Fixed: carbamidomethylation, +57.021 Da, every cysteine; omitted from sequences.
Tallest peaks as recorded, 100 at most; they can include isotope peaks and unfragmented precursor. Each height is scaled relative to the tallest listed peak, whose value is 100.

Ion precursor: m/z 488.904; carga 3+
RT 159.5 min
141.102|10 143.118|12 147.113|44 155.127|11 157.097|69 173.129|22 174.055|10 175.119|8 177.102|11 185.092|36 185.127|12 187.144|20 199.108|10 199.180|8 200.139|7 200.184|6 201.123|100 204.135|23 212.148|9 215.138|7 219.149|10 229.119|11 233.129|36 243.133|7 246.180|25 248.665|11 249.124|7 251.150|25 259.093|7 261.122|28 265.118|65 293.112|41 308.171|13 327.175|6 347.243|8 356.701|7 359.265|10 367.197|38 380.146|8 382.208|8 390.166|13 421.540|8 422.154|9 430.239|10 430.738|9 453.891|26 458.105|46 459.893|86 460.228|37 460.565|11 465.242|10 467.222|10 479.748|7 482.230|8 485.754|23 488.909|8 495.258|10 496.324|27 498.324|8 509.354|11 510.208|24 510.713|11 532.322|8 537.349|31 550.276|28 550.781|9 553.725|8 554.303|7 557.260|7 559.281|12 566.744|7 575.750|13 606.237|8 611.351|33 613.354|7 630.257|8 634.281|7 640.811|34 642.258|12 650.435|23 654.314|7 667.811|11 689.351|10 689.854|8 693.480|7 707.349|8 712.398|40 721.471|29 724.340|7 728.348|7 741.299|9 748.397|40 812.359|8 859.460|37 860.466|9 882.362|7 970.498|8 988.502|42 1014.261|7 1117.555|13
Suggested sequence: SPYQ[Deamidated]EFTDHLVK
Chance of being right: 99%
Molecular formula: C67H97N15O22; Calculated monoisotopic mass: 1463.6933 Da; Bonds covered: 11 of 11; Protein: Small ribosomal subunit protein uS5 (RPS2, P15880); Organism: Homo sapiens; Stretches of unproven order: none
Assignments: y1 at 147.113, y2 at 246.180, y3 at 359.265, y4 at 496.324, y4 2+ at 248.665, y5 at 611.351, y6 at 712.398, y6 2+ at 356.701, y7 at 859.460, y7 2+ at 430.239, y8 at 988.502, y9 at 1117.555, y9 2+ at 559.281, y10 2+ at 640.811, y11 3+ at 459.893, b2 at 185.092, b5 at 606.237, b9 2+ at 553.725, y8-H2O at 970.498, y8-H2O 2+ at 485.754, y9-H2O 2+ at 550.276, a2 at 157.097, int(PYQ[Deamidated]) at 390.166, int(YQ[Deamidated]E) at 422.154, int(DHLV) at 465.242, int(TDHL) at 467.222, y7 2+ 13C at 430.738, y11 3+ 13C at 460.228, y11 3+ 13C2 at 460.565, y9-H2O 2+ 13C at 550.781, y7 13C at 860.466

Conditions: Derived from Homo sapiens. Sample details: strain: U2OS; material: whole cell lysate; method: SILAC (light vs heavy arginine), Q Exactive Top10 DDA. The sample was digested using trypsin. Fragmented using HCD.